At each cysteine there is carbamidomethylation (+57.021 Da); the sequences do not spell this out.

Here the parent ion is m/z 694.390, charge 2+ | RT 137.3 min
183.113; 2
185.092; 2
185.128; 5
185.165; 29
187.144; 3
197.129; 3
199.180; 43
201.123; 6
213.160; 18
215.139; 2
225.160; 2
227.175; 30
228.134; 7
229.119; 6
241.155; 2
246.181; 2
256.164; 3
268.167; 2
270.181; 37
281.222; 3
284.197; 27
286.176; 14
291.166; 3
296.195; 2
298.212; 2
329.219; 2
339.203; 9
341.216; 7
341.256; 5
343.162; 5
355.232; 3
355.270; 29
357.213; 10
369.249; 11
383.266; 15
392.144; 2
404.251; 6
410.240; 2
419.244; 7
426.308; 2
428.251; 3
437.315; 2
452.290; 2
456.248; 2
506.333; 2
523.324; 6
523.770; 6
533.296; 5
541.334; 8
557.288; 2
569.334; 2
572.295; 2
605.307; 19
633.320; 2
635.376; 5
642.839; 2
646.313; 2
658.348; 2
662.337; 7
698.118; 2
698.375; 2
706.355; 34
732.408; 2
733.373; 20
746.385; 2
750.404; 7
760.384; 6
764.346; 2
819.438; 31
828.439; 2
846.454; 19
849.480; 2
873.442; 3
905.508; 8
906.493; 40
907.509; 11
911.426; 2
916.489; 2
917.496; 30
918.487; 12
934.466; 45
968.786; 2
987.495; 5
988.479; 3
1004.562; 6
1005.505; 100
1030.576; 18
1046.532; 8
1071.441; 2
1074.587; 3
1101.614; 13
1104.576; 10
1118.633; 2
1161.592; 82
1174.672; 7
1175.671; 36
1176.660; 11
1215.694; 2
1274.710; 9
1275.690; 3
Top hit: LLGVADLTGELMR (confidence 99%)
Formula: C60H106N16O19S; Theoretical neutral mass: 1386.7541 Da; Stretches of unproven order: G9-E10, L11-R13
Assignments:
1005.505: y9
1161.592: y11
934.466: y8
199.180: a2
270.181: internal LGV
706.355: y6
819.438: y7
227.175: b2
355.270: a4
284.197: b3
605.307: y5
383.266: b4
1104.576: y10
541.334: a6
228.134: internal GVA
341.216: internal LGVA
419.244: y3
229.119: internal DL
201.123: internal DL-CO
343.162: internal GVAD
987.495: y9-H2O
988.479: y9-NH3
187.144: internal LT-CO
197.129: internal LT-H2O
215.139: internal LT
569.334: b6
572.295: y11-H2O²⁺

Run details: The sample originates from Homo sapiens. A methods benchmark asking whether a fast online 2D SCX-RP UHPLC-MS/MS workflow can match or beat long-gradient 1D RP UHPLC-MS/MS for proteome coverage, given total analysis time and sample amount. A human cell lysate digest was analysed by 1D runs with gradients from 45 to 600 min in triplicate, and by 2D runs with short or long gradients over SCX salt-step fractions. Sample details: run type: fraction series; material: cell lysate tryptic digest; method: 2D SCX-RP UHPLC-MS/MS, long gradients; fraction: SCX 20 mM salt step. Fragmentation = HCD.